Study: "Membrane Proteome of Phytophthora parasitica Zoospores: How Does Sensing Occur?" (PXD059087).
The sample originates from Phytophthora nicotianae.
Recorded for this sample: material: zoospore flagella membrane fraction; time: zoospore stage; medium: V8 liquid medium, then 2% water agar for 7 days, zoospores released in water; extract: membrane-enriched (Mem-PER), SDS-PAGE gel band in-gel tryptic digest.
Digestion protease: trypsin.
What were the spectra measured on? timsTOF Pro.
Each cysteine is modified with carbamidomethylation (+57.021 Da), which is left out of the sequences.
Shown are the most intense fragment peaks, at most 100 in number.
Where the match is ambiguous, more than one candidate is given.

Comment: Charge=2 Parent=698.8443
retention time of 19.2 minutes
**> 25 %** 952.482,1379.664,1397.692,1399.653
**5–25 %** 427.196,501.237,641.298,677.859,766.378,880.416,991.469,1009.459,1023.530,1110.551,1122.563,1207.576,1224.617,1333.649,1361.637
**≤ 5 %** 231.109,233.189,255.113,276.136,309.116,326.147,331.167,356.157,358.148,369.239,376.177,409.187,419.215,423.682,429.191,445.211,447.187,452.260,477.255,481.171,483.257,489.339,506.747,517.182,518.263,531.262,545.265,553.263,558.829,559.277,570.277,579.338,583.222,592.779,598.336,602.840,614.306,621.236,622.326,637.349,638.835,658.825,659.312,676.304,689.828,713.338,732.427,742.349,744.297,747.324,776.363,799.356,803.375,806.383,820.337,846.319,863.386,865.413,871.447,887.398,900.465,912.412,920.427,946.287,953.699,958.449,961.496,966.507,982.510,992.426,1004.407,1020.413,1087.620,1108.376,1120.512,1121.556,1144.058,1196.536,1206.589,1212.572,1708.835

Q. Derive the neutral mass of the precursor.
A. Multiplying (m/z − 1.00728) by 2 gives a neutral mass of 1395.674 Da.

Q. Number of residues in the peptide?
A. Length: 13 residues.

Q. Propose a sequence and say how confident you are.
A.
1. TANSAPITAEMYK (prob. 99%)

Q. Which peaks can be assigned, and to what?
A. 641.298 y5, 742.349 y6, 952.482 y8, 1023.530 y9, 1110.551 y10, 1224.617 y11, 445.211 b5, 419.215 y7-H2O^2+, 1206.589 y11-H2O, 1207.576 y11-NH3, 356.157 b4-H2O, 427.196 b5-H2O, 689.828 p-H2O^2+

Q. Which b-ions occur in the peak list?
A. b5.